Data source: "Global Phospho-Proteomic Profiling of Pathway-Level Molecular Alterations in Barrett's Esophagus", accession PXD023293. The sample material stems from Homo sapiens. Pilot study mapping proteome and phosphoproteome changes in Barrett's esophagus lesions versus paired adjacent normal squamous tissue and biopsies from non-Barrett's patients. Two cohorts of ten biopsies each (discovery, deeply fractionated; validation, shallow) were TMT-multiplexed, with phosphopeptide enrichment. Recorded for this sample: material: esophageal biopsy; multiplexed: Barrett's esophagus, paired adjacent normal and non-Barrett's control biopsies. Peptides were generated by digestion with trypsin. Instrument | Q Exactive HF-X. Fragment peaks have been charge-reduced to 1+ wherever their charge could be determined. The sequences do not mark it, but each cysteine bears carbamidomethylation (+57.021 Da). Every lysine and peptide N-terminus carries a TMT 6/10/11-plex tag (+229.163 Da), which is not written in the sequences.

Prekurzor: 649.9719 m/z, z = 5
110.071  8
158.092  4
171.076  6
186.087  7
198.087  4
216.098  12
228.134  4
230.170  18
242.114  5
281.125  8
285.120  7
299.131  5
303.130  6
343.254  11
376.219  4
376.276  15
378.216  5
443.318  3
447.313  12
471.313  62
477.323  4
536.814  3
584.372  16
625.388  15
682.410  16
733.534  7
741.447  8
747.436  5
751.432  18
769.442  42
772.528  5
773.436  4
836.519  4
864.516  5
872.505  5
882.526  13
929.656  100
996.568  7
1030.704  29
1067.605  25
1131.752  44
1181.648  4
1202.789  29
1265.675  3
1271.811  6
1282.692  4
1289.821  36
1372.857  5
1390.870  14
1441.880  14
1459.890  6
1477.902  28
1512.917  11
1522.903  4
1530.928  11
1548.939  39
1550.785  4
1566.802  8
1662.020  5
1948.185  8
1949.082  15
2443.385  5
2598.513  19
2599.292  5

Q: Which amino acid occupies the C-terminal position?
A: K, lysine.

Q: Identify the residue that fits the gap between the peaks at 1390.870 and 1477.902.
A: It works out to 87.032, which fits serine (S) (residue mass 87.032).

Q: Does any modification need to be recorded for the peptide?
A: No reportable modification.

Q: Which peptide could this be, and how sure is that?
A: LQPGGSLNANTSNTIASTSATTPVKK, 99%

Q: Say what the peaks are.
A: 376.28 -> y1; 733.53 -> y2; 929.66 -> y4; 1030.70 -> y5; 1131.75 -> y6; 1202.79 -> y7; 1289.82 -> y8; 1390.87 -> y9; 1477.90 -> y10; 1548.94 -> y11; 1662.02 -> y12; 343.25 -> b1; 471.31 -> b2; 625.39 -> b4; 682.41 -> b5; 769.44 -> b6; 882.53 -> b7; 996.57 -> b8; 1067.61 -> b9; 1181.65 -> b10; 1282.69 -> b11; 1271.81 -> y8-H2O; 1372.86 -> y9-H2O; 1459.89 -> y10-H2O; 1530.93 -> y11-H2O; 751.43 -> b6-H2O; 864.52 -> b7-H2O; 1265.68 -> b11-NH3; 1566.80 -> b14-H2O; 443.32 -> a2; 741.45 -> a6; 158.09 -> internal NA-CO; 186.09 -> internal NA; 198.09 -> internal NT-H2O; 216.10 -> internal NT; 228.13 -> internal LN; 285.12 -> internal NTS-H2O; 303.13 -> internal NTS; 230.17 -> tag ion

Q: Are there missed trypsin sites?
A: The count is 1, after K25.